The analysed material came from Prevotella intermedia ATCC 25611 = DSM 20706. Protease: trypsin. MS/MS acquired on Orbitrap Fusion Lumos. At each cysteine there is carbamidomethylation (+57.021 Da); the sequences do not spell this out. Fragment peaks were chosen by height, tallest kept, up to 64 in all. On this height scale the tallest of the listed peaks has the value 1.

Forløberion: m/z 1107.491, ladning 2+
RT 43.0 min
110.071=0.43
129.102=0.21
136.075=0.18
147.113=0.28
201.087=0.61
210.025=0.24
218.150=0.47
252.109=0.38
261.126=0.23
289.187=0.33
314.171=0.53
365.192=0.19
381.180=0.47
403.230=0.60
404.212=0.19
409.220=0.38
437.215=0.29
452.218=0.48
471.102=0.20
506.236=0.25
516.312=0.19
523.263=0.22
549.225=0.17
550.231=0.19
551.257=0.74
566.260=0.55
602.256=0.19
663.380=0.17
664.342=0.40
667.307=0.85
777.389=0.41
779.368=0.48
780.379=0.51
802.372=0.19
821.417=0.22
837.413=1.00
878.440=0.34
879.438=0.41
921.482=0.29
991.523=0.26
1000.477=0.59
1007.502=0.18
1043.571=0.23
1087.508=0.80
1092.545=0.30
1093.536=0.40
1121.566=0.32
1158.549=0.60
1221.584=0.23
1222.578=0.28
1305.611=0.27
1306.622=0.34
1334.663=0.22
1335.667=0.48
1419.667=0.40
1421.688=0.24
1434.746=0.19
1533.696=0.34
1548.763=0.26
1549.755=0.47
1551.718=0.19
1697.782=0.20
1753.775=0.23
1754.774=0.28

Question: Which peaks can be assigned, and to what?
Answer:
y1: 147.113
y2: 218.150
y3: 381.180
y4: 452.218
y5: 566.260
y6: 667.307
y8: 837.413
y9: 1000.477
y10: 1087.508
y11: 1158.549
y12: 1305.611
y13: 1419.667
y14: 1533.696
y16: 1753.775
b2: 201.087
b3: 314.171
y1-H2O: 129.102
LM[+15.9949] internal: 261.126
imm(Y): 136.075
y12 13C: 1306.622
y16 13C: 1754.774

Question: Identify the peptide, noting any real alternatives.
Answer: AELM[+15.9949]GYNNFASYGLTNAM[+31.9898]AK
Estimated confidence: very likely, 90%

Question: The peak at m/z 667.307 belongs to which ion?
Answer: The ion y6 gives the peak at m/z 667.307; it corresponds to the last 6 residues (TNAMAK), charge 1+.

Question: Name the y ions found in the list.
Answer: y1, y2, y3, y4, y5, y6, y8, y9, y10, y11, y12, y13, y14 and y16.

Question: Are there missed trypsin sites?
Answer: Missed sites: 0.

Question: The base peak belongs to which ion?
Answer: At m/z 837.413: y8, corresponding to the last 8 residues (GLTNAMAK), charge 1+.